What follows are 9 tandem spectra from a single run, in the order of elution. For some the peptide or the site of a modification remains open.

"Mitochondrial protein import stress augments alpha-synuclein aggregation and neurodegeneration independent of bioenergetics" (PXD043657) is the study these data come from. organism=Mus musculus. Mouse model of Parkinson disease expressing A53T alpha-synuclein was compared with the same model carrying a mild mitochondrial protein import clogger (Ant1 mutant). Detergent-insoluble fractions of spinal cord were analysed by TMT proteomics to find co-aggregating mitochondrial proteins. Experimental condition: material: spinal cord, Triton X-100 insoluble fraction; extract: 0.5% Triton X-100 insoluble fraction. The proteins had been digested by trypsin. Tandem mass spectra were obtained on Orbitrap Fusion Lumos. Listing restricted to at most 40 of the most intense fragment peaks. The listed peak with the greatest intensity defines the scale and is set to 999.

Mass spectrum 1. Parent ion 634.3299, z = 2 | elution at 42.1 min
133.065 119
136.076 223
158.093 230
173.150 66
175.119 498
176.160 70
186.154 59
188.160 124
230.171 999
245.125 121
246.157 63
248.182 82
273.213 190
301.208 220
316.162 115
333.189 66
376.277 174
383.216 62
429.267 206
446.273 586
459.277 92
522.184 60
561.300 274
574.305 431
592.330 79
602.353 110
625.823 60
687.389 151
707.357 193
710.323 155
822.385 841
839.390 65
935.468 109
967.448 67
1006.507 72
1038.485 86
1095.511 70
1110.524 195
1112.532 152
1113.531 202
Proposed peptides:
  (tmt)-AQYDDIASR - very high
Interpreted peaks: 136.076 imm. Y | 158.093 y1-NH3 | 175.119 y1 | 230.171 cleaved tag | 245.125 y2-NH3 | 273.213 a1 | 301.208 b1 | 316.162 y3-NH3 | 333.189 y3 | 429.267 b2 | 446.273 y4 | 522.184 QYDD internal | 561.300 y5 | 592.330 b3 | 707.357 b4 | 822.385 b5 | 839.390 y7 | 935.468 b6 | 967.448 y8 | 1006.507 b7

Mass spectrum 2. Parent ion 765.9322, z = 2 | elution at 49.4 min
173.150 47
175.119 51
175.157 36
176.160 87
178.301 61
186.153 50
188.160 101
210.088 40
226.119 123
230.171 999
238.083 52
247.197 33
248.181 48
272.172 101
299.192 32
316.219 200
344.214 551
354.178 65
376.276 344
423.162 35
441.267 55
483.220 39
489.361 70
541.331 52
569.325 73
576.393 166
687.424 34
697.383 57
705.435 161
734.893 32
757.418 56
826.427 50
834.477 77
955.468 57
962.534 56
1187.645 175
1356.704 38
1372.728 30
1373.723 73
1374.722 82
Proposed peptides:
  (tmt)-NPQQEESLK(tmt) - very high
Interpreted peaks: 226.119 PQ internal | 230.171 cleaved tag | 316.219 a1 | 344.214 b1 | 354.178 PQQ internal | 376.276 y1 | 441.267 b2 | 483.220 PQQE internal | 489.361 y2 | 541.331 a3 | 569.325 b3 | 576.393 y3 | 687.424 y4-H2O | 697.383 b4 | 705.435 y4 | 757.418 prec-NH3²⁺ | 826.427 b5 | 834.477 y5 | 955.468 b6 | 962.534 y6 | 1187.645 y8

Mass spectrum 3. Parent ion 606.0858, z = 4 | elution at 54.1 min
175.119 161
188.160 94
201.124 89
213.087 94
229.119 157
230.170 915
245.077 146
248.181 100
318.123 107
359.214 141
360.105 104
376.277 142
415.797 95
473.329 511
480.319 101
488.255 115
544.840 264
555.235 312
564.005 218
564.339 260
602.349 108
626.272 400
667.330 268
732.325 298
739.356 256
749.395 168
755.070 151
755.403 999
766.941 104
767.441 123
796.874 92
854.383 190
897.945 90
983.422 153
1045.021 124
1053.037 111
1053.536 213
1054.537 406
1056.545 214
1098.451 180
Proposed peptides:
  (tmt)-EEEDK(tmt)EDEEK(tmt)PK(tmt) - very high
Interpreted peaks: 230.170 cleaved tag | 359.214 b1 | 376.277 y1 | 415.797 y3²⁺ | 473.329 y2 | 480.319 y4²⁺ | 488.255 b2 | 544.840 y5²⁺ | 564.005 y8³⁺ | 564.339 y8³⁺ M+1 | 602.349 y6²⁺ | 667.330 b7²⁺ | 732.325 b4

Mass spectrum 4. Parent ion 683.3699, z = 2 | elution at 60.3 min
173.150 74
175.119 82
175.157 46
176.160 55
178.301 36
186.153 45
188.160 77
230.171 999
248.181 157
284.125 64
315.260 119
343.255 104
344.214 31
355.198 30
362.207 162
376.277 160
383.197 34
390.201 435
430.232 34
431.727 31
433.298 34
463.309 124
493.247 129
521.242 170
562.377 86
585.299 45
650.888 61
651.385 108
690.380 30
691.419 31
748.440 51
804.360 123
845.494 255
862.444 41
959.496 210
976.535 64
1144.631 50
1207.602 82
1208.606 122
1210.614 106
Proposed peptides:
  (tmt)-C(cam)MPGEVSK(tmt) - very high
Interpreted peaks: 230.171 cleaved tag | 284.125 PGE internal | 362.207 a1 | 376.277 y1 | 390.201 b1 | 463.309 y2 | 493.247 a2 | 521.242 b2 | 562.377 y3 | 691.419 y4 | 748.440 y5 | 804.360 b5 | 845.494 y6 | 976.535 y7

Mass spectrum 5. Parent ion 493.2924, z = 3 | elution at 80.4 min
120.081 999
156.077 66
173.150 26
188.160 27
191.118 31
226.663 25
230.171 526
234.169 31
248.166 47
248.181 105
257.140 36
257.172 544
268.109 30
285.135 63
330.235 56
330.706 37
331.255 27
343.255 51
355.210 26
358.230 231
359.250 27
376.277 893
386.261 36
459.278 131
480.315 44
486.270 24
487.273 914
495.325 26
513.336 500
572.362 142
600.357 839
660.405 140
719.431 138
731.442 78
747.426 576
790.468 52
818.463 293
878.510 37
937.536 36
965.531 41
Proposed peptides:
  (tmt)-QELFAFHK(tmt) - very high
Interpreted peaks: 120.081 imm. F | 230.171 cleaved tag | 257.140 FH-CO internal | 257.172 y2²⁺ | 285.135 FH internal | 330.235 a1 | 330.706 y3²⁺ | 358.230 b1 | 359.250 y1-NH3 | 376.277 y1 | 459.278 a2 | 487.273 b2 | 495.325 y2-H2O | 513.336 y2 | 572.362 a3 | 600.357 b3 | 660.405 y3 | 719.431 a4 | 731.442 y4 | 747.426 b4 | 790.468 a5 | 818.463 b5 | 878.510 y5 | 937.536 a6 | 965.531 b6

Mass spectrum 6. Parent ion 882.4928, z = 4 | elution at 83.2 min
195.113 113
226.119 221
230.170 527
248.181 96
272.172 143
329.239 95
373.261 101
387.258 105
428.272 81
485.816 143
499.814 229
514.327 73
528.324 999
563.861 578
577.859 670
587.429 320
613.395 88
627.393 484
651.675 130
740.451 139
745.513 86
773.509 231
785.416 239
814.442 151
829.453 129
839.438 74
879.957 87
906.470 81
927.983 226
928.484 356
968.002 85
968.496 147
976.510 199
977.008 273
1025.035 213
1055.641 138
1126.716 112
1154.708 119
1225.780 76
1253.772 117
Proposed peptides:
  (tmt)-K(tmt)WPQGVVPQPPPSTPATTEITTTPERPR - high
Interpreted peaks: 195.113 PP internal | 226.119 PQ internal | 230.170 cleaved tag | 272.172 y2 | 387.258 b2²⁺ | 428.272 y3 | 499.814 b4²⁺ | 528.324 b5²⁺ | 577.859 b6²⁺ | 587.429 b1 | 627.393 b7²⁺ | 745.513 a2 | 773.509 b2 | 785.416 y14²⁺ | 839.438 y7-NH3 | 927.983 y17²⁺ | 928.484 y17²⁺ M+1 | 968.002 y18-NH3²⁺ | 968.496 y18-NH3²⁺ M+1 | 976.510 y18²⁺ | 977.008 y18²⁺ M+1 | 1025.035 y19²⁺ | 1055.641 b5 | 1126.716 a6 | 1154.708 b6 | 1225.780 a7 | 1253.772 b7

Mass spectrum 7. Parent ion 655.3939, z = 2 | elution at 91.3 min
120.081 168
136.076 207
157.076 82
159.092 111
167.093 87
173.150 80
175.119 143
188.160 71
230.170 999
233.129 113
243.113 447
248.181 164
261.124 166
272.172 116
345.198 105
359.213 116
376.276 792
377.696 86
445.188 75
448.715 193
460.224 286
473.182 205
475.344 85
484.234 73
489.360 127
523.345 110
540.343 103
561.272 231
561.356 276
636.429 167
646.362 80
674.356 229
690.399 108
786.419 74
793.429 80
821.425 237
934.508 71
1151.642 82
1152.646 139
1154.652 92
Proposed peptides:
  (tmt)-DDTIFIK(tmt) - very high
Interpreted peaks: 120.081 imm. F | 230.170 cleaved tag | 345.198 b1 | 376.276 y1 | 460.224 b2 | 489.360 y2 | 561.272 b3 | 636.429 y3 | 646.362 a4 | 674.356 b4 | 793.429 a5 | 821.425 b5 | 934.508 b6

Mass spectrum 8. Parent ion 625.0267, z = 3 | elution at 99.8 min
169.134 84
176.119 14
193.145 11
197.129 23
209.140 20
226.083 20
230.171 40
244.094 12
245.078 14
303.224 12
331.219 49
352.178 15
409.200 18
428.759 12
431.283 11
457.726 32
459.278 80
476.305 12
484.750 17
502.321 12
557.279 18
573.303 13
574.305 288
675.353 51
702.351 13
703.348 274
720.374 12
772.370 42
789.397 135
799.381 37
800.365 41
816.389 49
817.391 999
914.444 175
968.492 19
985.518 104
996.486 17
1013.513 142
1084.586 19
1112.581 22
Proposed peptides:
  (tmt)-ERLLDELTLEGVTR - low
Interpreted peaks: 230.171 cleaved tag | 331.219 a1 | 428.759 b5²⁺

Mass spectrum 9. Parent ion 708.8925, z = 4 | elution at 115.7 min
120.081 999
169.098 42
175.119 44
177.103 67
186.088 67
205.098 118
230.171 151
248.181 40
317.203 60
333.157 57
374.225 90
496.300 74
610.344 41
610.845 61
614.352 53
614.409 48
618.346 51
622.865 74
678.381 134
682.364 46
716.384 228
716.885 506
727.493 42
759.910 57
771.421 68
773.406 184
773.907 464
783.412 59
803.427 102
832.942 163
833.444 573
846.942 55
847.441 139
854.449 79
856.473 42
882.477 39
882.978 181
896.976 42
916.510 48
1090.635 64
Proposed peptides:
  (tmt)-TLVALFTDHQWVAPAVATADLHAR - very high
Interpreted peaks: 120.081 imm. F | 175.119 y1 | 230.171 cleaved tag | 496.300 y4 | 614.352 b9²⁺ | 614.409 b4 | 678.381 b10²⁺ | 682.364 y6 | 727.493 b5 | 771.421 b11²⁺ | 783.412 y7 | 803.427 y15²⁺ | 854.449 y8 | 856.473 b13²⁺ | 1090.635 b8